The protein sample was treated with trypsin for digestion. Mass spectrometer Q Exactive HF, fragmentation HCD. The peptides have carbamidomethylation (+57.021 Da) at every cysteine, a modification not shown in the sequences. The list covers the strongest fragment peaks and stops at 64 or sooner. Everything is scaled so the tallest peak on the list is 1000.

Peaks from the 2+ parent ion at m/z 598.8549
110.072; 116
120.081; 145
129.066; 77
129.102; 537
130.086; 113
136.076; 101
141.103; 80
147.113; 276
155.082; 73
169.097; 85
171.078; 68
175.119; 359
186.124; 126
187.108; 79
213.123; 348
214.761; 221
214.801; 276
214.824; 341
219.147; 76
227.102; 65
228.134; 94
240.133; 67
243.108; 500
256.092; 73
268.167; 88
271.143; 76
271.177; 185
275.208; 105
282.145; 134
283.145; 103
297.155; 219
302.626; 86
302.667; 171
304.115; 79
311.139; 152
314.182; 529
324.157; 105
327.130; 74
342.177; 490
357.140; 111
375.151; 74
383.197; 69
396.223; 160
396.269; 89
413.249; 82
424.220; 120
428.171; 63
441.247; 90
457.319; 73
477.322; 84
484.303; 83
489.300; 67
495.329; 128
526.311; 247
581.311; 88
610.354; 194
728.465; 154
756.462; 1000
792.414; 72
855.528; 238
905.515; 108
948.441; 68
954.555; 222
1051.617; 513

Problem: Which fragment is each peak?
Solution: 147.11 = y1, 489.30 = y4, 756.46 = y7, 855.53 = y8, 129.07 = b2, 243.11 = b3, 342.18 = b4, 441.25 = b5, 129.10 = y1-H2O, 130.09 = y1-NH3, 1051.62 = y10-NH3, 526.31 = y10-NH3++, 424.22 = b5-NH3, 314.18 = a4, 413.25 = a5, 268.17 = internal PGI, 495.33 = internal PGIKV, 610.35 = internal PGIKVD

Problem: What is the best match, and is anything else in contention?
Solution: AGNVVPGIKVDK (high)

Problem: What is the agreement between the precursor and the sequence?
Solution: From the calculated m/z, 598.8535, an error of +2.3 ppm follows.

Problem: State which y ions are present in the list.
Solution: y1, y4, y7 and y8.

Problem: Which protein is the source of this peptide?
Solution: Fructose-bisphosphate aldolase (LOC100832935, I1GXE4), residues 95 to 106.

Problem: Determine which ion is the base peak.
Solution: Ion y7 is the peak at m/z 756.462: the last 7 residues (PGIKVDK), charge 1+.